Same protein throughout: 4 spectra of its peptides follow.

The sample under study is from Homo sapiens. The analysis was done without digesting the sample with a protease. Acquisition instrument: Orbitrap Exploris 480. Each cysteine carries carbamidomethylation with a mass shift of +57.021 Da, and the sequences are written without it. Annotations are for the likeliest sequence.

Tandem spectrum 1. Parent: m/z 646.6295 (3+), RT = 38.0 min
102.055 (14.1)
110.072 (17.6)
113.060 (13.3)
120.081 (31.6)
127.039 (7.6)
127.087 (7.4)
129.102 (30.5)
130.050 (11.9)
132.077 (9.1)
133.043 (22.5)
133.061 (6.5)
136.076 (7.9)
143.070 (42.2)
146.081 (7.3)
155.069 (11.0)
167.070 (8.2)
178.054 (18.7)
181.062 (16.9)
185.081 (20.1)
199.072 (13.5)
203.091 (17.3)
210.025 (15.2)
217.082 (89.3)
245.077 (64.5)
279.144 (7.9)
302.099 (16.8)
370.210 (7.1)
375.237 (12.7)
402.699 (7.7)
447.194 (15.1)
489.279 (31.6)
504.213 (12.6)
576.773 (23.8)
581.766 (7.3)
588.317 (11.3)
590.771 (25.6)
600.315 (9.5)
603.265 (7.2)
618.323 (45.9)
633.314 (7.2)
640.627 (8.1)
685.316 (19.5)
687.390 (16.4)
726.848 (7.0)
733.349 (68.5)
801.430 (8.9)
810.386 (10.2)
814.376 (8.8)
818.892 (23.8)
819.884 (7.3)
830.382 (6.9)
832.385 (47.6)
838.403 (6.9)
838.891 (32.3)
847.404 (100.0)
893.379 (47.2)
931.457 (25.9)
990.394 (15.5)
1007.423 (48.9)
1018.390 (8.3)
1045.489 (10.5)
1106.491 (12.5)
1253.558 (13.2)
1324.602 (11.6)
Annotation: 375.237 = y3, 489.279 = y4, 618.323 = y5, 733.349 = y6, 893.379 = y7, 447.194 = y7++, 1007.423 = y8, 504.213 = y8++, 1106.491 = y9, 1253.558 = y10, 1324.602 = y11, 726.848 = y12++, 818.892 = y14++, 847.404 = y15++, 245.077 = b2, 302.099 = b3, 685.316 = b7, 832.385 = b8, 931.457 = b9, 1045.489 = b10, 603.265 = b11++, 600.315 = y5-H2O, 990.394 = y8-NH3, 810.386 = y14-NH3++, 838.403 = y15-H2O++, 838.891 = y15-NH3++, 814.376 = b8-H2O, 217.082 = a2, 640.627 = prec-H2O+++, 370.210 = int(GPSK), 102.055 = imm E, 120.081 = imm F, 133.043 = imm C(cam)
Candidates:
#1 DEGPSKAFVNCDENSRL	99%

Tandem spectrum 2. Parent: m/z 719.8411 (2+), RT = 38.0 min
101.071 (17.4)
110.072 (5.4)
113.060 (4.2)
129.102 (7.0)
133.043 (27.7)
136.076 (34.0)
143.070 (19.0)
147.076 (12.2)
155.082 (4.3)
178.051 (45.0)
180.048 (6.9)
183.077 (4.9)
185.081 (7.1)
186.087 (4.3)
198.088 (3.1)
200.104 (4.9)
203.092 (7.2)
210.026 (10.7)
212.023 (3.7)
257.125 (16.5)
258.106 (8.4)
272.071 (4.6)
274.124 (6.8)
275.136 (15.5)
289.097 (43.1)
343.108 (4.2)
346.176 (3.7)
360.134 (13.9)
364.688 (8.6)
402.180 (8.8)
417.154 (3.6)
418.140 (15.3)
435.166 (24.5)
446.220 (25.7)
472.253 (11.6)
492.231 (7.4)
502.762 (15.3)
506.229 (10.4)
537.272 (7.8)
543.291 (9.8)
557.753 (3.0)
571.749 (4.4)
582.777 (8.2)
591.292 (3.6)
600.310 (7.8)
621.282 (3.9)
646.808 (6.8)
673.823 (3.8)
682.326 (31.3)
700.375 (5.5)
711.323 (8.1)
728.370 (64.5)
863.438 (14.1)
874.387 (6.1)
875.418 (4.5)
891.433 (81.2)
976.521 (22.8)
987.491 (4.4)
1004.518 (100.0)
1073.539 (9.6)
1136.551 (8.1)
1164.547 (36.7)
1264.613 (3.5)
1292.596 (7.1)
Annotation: 147.076 = y2, 275.136 = y3, 435.166 = y4, 472.253 = b4, 543.291 = b5, 600.310 = b6, 728.370 = b7, 364.688 = b7++, 891.433 = b8, 446.220 = b8++, 1004.518 = b9, 502.762 = b9++, 1164.547 = b10, 582.777 = b10++, 1292.596 = b11, 646.808 = b11++, 682.326 = b12++, 257.125 = y3-H2O, 258.106 = y3-NH3, 417.154 = y4-H2O, 418.140 = y4-NH3, 987.491 = b9-NH3, 700.375 = a7, 863.438 = a8, 976.521 = a9, 1136.551 = a10, 1264.613 = a11, 186.087 = int(GQ), 200.104 = int(QA), 274.124 = int(LC), 289.097 = int(CQ), 360.134 = int(CQA), 402.180 = int(LCQ), 101.071 = imm Q, 133.043 = imm C(cam), 136.076 = imm Y
Candidates:
#1 RLSDAGQYLCQAG	99%

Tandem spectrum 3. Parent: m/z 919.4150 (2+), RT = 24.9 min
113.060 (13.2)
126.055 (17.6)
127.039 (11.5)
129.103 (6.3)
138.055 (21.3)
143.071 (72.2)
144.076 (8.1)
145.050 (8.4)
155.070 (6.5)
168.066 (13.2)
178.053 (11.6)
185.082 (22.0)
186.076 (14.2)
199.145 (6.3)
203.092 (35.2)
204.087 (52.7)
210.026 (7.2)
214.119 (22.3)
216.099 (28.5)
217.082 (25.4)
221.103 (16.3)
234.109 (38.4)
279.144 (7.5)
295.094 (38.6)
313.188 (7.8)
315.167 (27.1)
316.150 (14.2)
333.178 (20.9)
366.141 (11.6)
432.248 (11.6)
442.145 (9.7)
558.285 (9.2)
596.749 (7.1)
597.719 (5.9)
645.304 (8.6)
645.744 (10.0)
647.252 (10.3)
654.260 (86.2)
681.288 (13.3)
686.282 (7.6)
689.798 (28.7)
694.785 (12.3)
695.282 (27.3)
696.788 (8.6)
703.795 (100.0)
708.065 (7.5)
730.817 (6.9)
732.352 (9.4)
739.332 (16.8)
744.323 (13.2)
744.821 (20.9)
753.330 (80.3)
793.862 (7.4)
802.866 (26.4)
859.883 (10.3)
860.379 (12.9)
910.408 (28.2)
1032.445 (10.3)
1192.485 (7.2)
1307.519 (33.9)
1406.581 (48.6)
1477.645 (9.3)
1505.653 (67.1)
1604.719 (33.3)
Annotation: 234.109 = y2, 333.178 = y3, 432.248 = y4, 558.285 = b4, 732.352 = b6, 1032.445 = b9, 1192.485 = b10, 596.749 = b10++, 1307.519 = b11, 654.260 = b11++, 1406.581 = b12, 703.795 = b12++, 1505.653 = b13, 753.330 = b13++, 1604.719 = b14, 802.866 = b14++, 859.883 = b15++, 216.099 = y2-H2O, 217.082 = y2-NH3, 315.167 = y3-H2O, 316.150 = y3-NH3, 645.744 = b11-NH3++, 694.785 = b12-H2O++, 695.282 = b12-NH3++, 744.323 = b13-H2O++, 744.821 = b13-NH3++, 793.862 = b14-H2O++, 910.408 = prec-H2O++, 199.145 = int(VV), 214.119 = int(VN), 313.188 = int(VVN), 860.379 = b15++ isotope
Candidates:
#1 LCRQSSGENCDVVVNT	99%

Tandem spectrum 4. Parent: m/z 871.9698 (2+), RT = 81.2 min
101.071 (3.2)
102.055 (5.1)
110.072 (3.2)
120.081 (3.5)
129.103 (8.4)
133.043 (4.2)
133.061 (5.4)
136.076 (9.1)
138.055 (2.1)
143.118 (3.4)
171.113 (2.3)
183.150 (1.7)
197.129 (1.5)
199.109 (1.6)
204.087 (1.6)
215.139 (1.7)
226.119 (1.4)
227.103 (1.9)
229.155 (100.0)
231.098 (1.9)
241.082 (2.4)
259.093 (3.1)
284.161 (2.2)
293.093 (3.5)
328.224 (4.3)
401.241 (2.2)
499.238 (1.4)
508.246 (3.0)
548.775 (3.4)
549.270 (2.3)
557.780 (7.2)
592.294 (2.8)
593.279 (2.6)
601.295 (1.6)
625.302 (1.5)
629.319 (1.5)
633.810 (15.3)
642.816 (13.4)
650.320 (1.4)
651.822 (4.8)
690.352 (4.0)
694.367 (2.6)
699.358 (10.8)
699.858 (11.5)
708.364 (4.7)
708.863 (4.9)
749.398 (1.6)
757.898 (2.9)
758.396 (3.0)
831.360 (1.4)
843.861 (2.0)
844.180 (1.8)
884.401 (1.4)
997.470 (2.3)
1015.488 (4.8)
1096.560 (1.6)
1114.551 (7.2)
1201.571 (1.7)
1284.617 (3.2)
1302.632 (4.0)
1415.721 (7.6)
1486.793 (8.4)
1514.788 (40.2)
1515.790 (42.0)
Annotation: 229.155 = y2, 328.224 = y3, 259.093 = b2, 831.360 = b8, 1015.488 = b10, 508.246 = b10++, 1114.551 = b11, 557.780 = b11++, 1201.571 = b12, 601.295 = b12++, 1302.632 = b13, 651.822 = b13++, 1415.721 = b14, 708.364 = b14++, 1514.788 = b15, 757.898 = b15++, 241.082 = b2-H2O, 997.470 = b10-H2O, 499.238 = b10-H2O++, 548.775 = b11-H2O++, 549.270 = b11-NH3++, 592.294 = b12-H2O++, 1284.617 = b13-H2O, 642.816 = b13-H2O++, 699.358 = b14-H2O++, 102.055 = a1, 231.098 = a2, 1486.793 = a15, 197.129 = int(VP), 215.139 = int(TL), 401.241 = int(LVST), 101.071 = imm Q, 699.858 = b14-H2O++ isotope, 708.863 = b14++ isotope, 758.396 = b15++ isotope, 1515.790 = b15 isotope
Candidates:
#1 EEQGGSSRALVSTLVPL	99%

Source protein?
Polymeric immunoglobulin receptor (PIGR, P01833).

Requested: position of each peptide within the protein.
RLSDAGQYLCQAG (211-223), LCRQSSGENCDVVVNT (270-285), DEGPSKAFVNCDENSRL (510-526), EEQGGSSRALVSTLVPL (631-647).

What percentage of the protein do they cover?
63 of its 764 residues (8%).